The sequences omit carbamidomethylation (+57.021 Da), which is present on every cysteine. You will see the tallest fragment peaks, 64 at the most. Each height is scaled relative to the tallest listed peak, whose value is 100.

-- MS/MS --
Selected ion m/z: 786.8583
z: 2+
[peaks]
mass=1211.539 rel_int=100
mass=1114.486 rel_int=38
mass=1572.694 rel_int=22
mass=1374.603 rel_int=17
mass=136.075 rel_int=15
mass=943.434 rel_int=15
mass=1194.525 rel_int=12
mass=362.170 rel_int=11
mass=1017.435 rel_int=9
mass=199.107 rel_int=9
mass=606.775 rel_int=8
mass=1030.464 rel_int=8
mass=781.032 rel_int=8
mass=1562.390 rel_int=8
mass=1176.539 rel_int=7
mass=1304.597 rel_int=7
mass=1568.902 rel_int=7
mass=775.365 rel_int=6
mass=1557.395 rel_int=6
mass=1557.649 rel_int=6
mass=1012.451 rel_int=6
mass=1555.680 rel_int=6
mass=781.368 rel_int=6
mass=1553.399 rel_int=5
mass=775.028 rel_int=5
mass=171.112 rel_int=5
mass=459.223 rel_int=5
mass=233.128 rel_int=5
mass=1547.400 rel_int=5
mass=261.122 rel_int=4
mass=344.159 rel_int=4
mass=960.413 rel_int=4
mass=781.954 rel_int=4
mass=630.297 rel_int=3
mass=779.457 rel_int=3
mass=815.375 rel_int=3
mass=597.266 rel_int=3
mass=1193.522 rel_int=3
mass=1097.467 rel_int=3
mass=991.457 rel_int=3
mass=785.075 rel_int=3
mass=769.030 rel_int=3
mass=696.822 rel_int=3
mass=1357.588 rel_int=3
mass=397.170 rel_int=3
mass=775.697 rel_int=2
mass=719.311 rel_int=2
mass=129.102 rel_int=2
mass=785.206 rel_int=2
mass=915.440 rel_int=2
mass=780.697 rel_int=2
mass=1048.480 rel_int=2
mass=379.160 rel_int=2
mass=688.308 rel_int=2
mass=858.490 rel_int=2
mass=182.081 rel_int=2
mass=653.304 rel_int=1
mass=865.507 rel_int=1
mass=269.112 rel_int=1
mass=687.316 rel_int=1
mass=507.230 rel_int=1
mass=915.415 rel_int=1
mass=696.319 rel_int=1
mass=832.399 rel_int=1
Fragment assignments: 182.081 is y1 +Y, 269.112 is y2 +S, 397.170 is y3 +Q, 719.311 is y6 +HGQ, 960.413 is y9 +PSG, 1017.435 is y10 +G, 1114.486 is y11 +P, 1211.539 is y12 +P, 1374.603 is y13 +Y, 199.107 is b2 +TP, 362.170 is b3 +Y, 459.223 is b4 +P, 991.457 is b10, 1048.480 is b11 +G, 1176.539 is b12 +Q, 1304.597 is b13 +Q, 696.319 is b14^2 +S, 379.160 is y3-18, 1097.467 is y11-17, 1193.522 is y12-18, 597.266 is y12-18^2, 1357.588 is y13-17, 344.159 is b3-18, 1030.464 is b11-18, 687.316 is b14-18^2, 171.112 is a2, 1572.694 is prec, 233.128 is int. PY-28, 261.122 is int. PY, 136.075 is imm Y
Hits:
  TPYPPGPSGHGQQSY, probability 0.99
Calculated mass: 1571.7005 Da; Share of listed intensity explained: 66%; Backbone bonds with an ion: 11 of 14; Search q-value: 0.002

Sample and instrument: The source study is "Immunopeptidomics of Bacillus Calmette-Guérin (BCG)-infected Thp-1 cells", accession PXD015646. Conditions of this sample: organism: Homo sapiens infected with Mycobacterium bovis BCG; strain: THP-1; material: macrophage-like cells (PMA-differentiated); treatment: infection with BCG-GFP; extract: HLA class I-bound peptides (W6/32 immunoprecipitation); fraction: pooled even HPLC fractions. Digestion: none; peptides measured without protease treatment. MS/MS acquired on Orbitrap Fusion Lumos.